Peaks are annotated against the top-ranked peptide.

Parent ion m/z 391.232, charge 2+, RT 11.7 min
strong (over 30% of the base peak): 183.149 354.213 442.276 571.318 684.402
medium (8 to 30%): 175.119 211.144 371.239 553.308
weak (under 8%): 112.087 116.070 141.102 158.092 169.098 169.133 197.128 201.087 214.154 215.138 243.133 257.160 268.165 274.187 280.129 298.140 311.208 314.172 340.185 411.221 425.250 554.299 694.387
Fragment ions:
* 175.119 = y(1) +R
* 274.187 = y(2) +V
* 442.276 = y(4) +PA
* 571.318 = y(5) +E
* 211.144 = b(2) +LP
* 340.185 = b(3) +E
* 158.092 = y(1)-NH3
* 257.160 = y(2)-NH3
* 425.250 = y(4)-NH3
* 553.308 = y(5)-H2O
* 183.149 = a(2)
* 141.102 = internal PA-CO
* 169.098 = internal PA
* 268.165 = internal PAV
* 280.129 = internal EPA-H2O
* 298.140 = internal EPA
* 112.087 = imm R-NH3
Peptide: LPEPAVR
Estimated confidence: weak
Could also be: PLEPAVR (very weak); LPEAPVR (very weak)
These differ by one swap of neighbours.

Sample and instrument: Cell lysate digested and fractionated offline (about 48 fractions); fractions analysed by LC-MS/MS on an Orbitrap Fusion Lumos, processed with MaxQuant. Proteins were digested with trypsin. Acquisition instrument: Orbitrap Fusion Lumos.